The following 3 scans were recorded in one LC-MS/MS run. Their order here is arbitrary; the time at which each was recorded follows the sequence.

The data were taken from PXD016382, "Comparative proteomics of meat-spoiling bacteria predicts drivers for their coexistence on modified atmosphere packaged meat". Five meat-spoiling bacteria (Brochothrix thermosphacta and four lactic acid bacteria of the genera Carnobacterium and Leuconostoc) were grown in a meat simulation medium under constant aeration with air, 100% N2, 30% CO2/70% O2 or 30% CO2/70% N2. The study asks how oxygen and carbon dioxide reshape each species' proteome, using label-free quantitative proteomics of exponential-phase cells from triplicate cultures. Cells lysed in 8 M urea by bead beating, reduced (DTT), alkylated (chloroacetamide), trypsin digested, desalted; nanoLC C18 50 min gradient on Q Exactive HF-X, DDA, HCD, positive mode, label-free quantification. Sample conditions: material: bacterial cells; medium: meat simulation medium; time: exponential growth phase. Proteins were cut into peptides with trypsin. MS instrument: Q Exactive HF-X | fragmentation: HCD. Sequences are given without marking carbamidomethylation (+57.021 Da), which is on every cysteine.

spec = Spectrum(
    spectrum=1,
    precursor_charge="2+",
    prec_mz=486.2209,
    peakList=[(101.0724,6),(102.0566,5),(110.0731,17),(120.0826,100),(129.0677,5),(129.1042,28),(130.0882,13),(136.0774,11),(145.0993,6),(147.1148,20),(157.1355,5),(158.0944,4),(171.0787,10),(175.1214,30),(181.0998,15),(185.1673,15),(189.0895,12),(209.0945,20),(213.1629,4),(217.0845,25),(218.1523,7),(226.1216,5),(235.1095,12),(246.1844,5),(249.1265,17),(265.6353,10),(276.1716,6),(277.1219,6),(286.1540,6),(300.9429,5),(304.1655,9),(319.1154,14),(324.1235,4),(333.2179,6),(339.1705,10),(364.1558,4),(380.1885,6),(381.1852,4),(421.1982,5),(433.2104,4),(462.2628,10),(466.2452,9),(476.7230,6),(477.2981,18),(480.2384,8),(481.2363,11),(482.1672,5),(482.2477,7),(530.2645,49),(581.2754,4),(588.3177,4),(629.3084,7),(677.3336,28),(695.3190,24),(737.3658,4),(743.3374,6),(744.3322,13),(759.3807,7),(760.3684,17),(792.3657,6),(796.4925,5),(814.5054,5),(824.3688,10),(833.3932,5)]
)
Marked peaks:
175.1214: y1 +R
466.2452: y3 +YQ
581.2754: y4 +D
695.3190: y5 +N
824.3688: y6 +E
277.1219: b2 +FE
158.0944: y1-NH3
286.1540: y2-NH3
249.1265: a2
101.0724: immonium Q
102.0566: immonium E
120.0826: immonium F
136.0774: immonium Y
Top candidate: FENDYQR
Assignment confidence: 98%
RT: 31.2 min

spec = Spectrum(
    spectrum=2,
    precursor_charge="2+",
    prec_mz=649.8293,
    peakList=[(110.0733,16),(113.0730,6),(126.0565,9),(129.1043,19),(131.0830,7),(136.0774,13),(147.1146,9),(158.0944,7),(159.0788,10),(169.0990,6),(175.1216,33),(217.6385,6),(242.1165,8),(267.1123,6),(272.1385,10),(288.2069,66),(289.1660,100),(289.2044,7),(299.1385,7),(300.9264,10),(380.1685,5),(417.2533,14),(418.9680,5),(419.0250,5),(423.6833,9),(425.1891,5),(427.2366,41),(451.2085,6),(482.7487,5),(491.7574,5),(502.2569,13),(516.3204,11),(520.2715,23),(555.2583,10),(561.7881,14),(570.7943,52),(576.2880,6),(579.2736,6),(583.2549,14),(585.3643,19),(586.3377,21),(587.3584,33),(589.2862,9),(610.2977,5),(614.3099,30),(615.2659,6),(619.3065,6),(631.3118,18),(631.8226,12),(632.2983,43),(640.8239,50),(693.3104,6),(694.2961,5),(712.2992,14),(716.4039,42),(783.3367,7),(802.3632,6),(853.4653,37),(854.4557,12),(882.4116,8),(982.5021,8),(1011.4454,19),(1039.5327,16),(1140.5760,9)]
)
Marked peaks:
175.1216: y1 +R
288.2069: y2 +L
417.2533: y3 +E
516.3204: y4 +V
587.3584: y5 +A
716.4039: y6 +E
853.4653: y7 +H
427.2366: y7²⁺
982.5021: y8 +E
491.7574: y8²⁺
1039.5327: y9 +G
520.2715: y9²⁺
1140.5760: y10 +T
570.7943: y10²⁺
614.3099: y11²⁺ +S
159.0788: b2 +AS
583.2549: b6
712.2992: b7 +E
783.3367: b8 +A
882.4116: b9 +V
1011.4454: b10 +E
158.0944: y1-NH3
482.7487: y8-H2O²⁺
561.7881: y10-H2O²⁺
242.1165: b3-H2O
299.1385: b4-H2O
131.0830: a2
555.2583: a6
640.8239: prec-H2O²⁺
267.1123: EH internal
110.0733: immonium H
Top candidate: ASTGEHEAVELR
Assignment confidence: 99%
RT: 29.2 min

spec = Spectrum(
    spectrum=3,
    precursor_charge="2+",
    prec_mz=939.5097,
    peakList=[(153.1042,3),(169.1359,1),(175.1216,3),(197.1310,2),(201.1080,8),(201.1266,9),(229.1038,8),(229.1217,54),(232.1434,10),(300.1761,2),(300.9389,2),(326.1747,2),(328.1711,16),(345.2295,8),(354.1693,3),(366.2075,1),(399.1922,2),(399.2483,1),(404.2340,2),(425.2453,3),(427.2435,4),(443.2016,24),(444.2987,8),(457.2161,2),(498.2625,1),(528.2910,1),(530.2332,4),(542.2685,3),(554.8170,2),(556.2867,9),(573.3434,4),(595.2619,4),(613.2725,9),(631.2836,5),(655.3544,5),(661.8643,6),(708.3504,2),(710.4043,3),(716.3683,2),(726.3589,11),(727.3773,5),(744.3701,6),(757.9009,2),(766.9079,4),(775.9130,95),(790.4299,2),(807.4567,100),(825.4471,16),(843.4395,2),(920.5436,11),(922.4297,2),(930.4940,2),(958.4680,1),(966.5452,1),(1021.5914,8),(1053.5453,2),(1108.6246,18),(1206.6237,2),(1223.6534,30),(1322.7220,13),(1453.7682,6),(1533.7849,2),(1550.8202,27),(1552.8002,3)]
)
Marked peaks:
175.1216: y1 +R
232.1434: y2 +G
345.2295: y3 +I
444.2987: y4 +V
573.3434: y5 +E
710.4043: y6 +H
807.4567: y7 +P
920.5436: y8 +I
1021.5914: y9 +T
1108.6246: y10 +S
554.8170: y10²⁺
1223.6534: y11 +D
1322.7220: y12 +V
661.8643: y12²⁺
1453.7682: y13 +M
1550.8202: y14 +P
775.9130: y14²⁺
825.4471: y15²⁺ +V
229.1217: b2 +VE
425.2453: b4 +VP
556.2867: b5 +M
655.3544: b6 +V
958.4680: b9 +DST
1533.7849: b14
790.4299: y7-NH3
1206.6237: y11-NH3
766.9079: y14-H2O²⁺
1053.5453: b10-H2O
843.4395: b16-H2O²⁺
201.1266: a2
528.2910: a5
930.4940: prec-H2O²⁺
169.1359: VP-CO internal
197.1310: VP internal
201.1080: PM-CO internal
229.1038: PM internal
326.1747: EVP internal
328.1711: VPM internal
427.2435: VPMV internal
443.2016: PMVD internal
457.2161: EVPM internal
530.2332: PMVDS internal
631.2836: PMVDST internal
Top candidate: VEVPMVDSTIPHEVIGR
Assignment confidence: 99%
RT: 55.0 min